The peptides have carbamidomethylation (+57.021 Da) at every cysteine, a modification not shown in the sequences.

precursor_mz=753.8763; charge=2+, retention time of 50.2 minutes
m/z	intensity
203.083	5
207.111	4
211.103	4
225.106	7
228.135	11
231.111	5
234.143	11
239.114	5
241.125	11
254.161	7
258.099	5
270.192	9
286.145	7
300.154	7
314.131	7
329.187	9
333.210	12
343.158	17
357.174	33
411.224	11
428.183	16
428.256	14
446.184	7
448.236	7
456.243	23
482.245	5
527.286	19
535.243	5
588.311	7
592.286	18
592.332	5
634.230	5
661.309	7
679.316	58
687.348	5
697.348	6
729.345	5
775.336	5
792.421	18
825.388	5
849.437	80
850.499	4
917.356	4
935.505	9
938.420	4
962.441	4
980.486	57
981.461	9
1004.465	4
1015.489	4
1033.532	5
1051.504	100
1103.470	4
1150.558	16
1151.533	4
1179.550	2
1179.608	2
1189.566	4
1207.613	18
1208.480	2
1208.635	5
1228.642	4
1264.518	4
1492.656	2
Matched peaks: 203.083 [int(AM)] | 228.135 [int(GVA)] | 234.143 [y2] | 300.154 [b3] | 333.210 [y3] | 357.174 [b4] | 448.236 [y4] | 456.243 [b5] | 527.286 [b6] | 592.286 [y6] | 661.309 [y7-18] | 679.316 [y7] | 792.421 [y8] | 849.437 [y9] | 980.486 [y10] | 1051.504 [y11] | 1150.558 [y12] | 1189.566 [y13-18] | 1207.613 [y13]
Matches:
- ADIGVAMGISGSDVSK: 0.99
Calculated mass: 1505.7396 Da
Error: -1.0 ppm
Intensity explained: 65%
Observed mass: 1505.738 Da
Order not shown by the fragments: A1-I3, G11-S12, S15-K16

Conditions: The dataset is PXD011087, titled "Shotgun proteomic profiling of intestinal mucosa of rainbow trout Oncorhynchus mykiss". The specimen is from Oncorhynchus mykiss. Experimental condition: material: posterior intestinal mucosa; treatment: Yersinia ruckeri biotype 2 (A7959-11) bath exposure; time: 3 days post exposure; extract: FASP tryptic digest. The protease here was trypsin. The data come from TripleTOF 5600.